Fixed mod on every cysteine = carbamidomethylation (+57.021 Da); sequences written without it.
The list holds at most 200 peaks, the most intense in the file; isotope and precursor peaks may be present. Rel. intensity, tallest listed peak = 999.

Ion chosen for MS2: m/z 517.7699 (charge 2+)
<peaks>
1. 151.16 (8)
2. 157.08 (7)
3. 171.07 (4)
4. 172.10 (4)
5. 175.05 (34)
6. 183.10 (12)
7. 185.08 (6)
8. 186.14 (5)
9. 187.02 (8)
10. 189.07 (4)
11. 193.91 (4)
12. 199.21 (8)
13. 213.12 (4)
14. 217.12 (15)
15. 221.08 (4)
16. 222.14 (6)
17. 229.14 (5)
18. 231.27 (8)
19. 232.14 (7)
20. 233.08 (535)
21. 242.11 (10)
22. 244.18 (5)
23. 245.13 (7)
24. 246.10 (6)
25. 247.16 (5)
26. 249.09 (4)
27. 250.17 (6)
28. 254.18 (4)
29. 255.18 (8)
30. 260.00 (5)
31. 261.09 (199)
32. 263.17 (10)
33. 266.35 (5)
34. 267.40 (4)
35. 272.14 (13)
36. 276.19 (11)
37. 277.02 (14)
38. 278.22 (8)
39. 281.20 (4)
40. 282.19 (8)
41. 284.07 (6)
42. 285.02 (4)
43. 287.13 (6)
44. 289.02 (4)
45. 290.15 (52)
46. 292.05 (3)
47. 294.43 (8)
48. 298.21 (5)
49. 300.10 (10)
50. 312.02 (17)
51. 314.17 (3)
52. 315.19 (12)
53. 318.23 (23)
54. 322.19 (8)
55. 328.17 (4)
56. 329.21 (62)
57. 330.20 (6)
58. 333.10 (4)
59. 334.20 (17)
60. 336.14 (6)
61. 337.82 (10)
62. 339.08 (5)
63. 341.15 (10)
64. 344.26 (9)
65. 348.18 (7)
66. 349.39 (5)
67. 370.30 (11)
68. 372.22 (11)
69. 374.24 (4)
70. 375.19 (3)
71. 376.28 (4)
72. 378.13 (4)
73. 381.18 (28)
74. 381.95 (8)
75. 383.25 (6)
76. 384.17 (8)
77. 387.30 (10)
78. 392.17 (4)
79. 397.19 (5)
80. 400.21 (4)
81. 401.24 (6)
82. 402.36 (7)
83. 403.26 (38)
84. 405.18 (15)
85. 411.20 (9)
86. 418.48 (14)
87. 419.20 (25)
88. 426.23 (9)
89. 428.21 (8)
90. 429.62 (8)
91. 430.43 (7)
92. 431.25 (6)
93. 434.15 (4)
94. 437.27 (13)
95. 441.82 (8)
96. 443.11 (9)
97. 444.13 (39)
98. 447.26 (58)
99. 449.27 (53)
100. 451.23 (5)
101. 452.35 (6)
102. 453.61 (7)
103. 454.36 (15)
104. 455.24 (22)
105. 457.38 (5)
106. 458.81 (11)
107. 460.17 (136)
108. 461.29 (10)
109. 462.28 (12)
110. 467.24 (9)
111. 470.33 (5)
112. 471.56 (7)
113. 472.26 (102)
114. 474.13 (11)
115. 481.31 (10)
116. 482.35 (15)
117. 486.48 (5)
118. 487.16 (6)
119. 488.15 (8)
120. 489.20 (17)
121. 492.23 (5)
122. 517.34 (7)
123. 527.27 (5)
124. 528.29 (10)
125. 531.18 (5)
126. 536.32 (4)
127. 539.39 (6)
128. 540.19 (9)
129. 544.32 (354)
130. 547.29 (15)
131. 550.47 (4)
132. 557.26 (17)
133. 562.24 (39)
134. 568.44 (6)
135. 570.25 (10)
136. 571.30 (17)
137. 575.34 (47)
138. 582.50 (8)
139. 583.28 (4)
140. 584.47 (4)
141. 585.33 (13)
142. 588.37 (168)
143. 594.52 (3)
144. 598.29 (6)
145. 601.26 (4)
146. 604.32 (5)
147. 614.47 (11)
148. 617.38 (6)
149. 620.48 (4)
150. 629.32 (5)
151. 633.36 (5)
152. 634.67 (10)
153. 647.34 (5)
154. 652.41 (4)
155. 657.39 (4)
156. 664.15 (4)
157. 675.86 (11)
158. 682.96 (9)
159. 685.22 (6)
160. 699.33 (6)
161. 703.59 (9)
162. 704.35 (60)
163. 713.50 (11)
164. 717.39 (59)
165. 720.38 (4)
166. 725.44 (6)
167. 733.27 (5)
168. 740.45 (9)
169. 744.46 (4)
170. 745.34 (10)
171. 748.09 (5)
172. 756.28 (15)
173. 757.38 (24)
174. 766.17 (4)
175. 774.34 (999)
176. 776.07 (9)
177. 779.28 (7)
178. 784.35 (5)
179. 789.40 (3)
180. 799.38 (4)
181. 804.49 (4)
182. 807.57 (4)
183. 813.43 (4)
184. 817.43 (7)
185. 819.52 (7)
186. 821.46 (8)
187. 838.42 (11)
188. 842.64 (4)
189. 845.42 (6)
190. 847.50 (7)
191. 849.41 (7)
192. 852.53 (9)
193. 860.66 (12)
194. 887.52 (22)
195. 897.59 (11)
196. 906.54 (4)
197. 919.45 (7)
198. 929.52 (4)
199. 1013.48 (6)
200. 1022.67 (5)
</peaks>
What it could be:
1. FIGEQGLDR [99%]
Mods: none
Molecular formula: C45H71N13O15
Calculated mass: 1033.5193 Da
Precursor error: +5.8 ppm
Matched intensity: 53%
Bonds covered: 8 of 8
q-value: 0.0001
Precursor neutral mass: 1033.525 Da
What each peak is: 175.05 (y1), 290.15 (y2), 403.26 (y3), 460.17 (y4), 588.37 (y5), 774.34 (y7), 887.52 (y8), 261.09 (b2), 318.23 (b3), 447.26 (b4), 575.34 (b5), 757.38 (y7-NH3), 233.08 (a2), 419.20 (a4), 461.29 (y4 isotope)

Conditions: Derived from Leishmania donovani. Conditions of this sample: strain: HU3; material: promastigote cells; time: mid-logarithmic growth phase; medium: RPMI with 10% fetal bovine serum and hemin. The peptides result from digestion with trypsin. Acquisition instrument: LTQ Orbitrap Velos. Fragment m/z values are accurate only to about 0.5.